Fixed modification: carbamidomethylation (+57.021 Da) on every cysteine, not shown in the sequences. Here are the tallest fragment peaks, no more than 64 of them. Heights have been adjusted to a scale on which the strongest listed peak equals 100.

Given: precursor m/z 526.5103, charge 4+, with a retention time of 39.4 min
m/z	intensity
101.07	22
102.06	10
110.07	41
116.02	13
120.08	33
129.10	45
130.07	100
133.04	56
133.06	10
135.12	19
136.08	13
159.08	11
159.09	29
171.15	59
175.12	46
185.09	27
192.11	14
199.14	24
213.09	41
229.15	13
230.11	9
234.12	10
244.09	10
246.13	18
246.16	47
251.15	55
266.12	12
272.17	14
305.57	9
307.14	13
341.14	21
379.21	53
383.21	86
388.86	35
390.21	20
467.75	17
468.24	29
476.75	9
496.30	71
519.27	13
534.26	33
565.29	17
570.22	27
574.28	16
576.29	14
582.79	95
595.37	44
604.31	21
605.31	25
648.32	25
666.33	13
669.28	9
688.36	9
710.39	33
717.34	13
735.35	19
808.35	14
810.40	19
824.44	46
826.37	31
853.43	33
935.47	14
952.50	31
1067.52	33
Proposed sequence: LHQWTCLPDQNDVIHAR
Posterior probability: 99%
Theoretical neutral mass: 2102.0116 Da
Intensity explained: 66%
Cleavages seen: 15 of 16
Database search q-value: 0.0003
Taxon: Mus musculus
Observed mass: 2102.012 Da
Cleavage: one end was not made by the enzyme
Annotation:
  175.12 y1 +R
  246.16 y2 +A
  383.21 y3 +H
  192.11 y3^2
  496.30 y4 +I
  595.37 y5 +V
  710.39 y6 +D
  824.44 y7 +N
  952.50 y8 +Q
  476.75 y8^2
  1067.52 y9 +D
  534.26 y9^2
  582.79 y10^2 +P
  388.86 y10^3
  251.15 b2 +LH
  379.21 b3 +Q
  565.29 b4 +W
  666.33 b5 +T
  826.37 b6 +C
  935.47 y8-NH3
  467.75 y8-H2O^2
  468.24 y8-NH3^2
  574.28 y10-NH3^2
  648.32 b5-H2O
  808.35 b6-H2O
  185.09 internal-PD-CO
  213.09 internal-PD
  244.09 internal-DQ
  266.12 internal-HQ
  341.14 internal-PDQ
  570.22 internal-PDQND
  669.28 internal-PDQNDV
  101.07 immonium Q
  110.07 immonium H
  133.04 immonium C(cam)
  159.09 immonium W

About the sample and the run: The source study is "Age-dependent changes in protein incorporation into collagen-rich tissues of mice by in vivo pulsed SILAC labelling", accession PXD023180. Taxonomy: Mus musculus. Protein cleavage by trypsin. The data were collected using HCD fragmentation.